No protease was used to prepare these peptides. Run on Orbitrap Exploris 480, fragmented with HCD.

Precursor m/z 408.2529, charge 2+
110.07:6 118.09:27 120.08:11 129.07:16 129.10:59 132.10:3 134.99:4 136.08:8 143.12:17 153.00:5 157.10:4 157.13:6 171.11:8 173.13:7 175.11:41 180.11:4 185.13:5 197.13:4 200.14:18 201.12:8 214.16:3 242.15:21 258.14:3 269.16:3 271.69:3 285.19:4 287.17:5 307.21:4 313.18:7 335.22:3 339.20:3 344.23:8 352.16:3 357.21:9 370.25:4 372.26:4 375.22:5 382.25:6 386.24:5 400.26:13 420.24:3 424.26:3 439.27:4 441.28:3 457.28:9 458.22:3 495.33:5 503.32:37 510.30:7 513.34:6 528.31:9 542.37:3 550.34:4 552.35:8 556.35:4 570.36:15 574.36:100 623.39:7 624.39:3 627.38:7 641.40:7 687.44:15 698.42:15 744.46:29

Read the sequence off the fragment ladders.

From precursor m/z 408.2529 and charge 2+, the neutral mass comes to 814.491 Da.

y series (read from the C-terminus; start 19.018, water plus a proton):
y1 118.09: +99.07 = V
y2 175.11: +57.02 = G
y4 375.22: +200.11 = maybe L/I + S, or T + V; order not shown
y5 503.32: +128.10 = K
y6 574.36: +71.04 = A
y7 687.44: +113.08 = L/I
y8 744.46: +57.02 = G
Delta (MH+ - last y): 71.04 = A

From a start of one proton (1.007), the b ions read from the N-terminal end:
b? 129.07: +128.06 = maybe Q, or A + G; order not shown
b? 242.15: +113.08 = L/I
b? 313.18: +71.03 = A
b? 441.28: +128.10 = K
b? 528.31: +87.03 = S
b? 641.40: +113.09 = L/I
b? 698.42: +57.02 = G
Final b -> MH+ less water: 99.07 = V

The spectrum is assigned to AGLAKSIGV, calculated mass 814.491 Da. The masses do not tell L from I, so that choice is not read from the ladders.

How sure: firm, 99%
Fragment assignments:
y1 118.09
b2 129.07
int(GL-CO) 143.12
y2-H2O 157.10
int(LA-CO) 157.13
int(GL) 171.11
int(SI-CO) 173.13
y2 175.11
int(LA) 185.13
int(AK) 200.14
int(SI) 201.12
a3 214.16
b3 242.15
int(SIG) 258.14
int(AKS-H2O) 269.16
a4 285.19
int(AKS) 287.17
b4 313.18
y7++ 344.23
y4-H2O 357.21
int(GLAK) 370.25
y4 375.22
int(KSIG) 386.24
int(LAKS) 400.26
b5-NH3 424.26
b5 441.28
y5 503.32
b6-H2O 510.30
b6 528.31
y6-H2O 556.35
y6 574.36
b7-H2O 623.39
b7 641.40
y7 687.44
b8 698.42
y8 744.46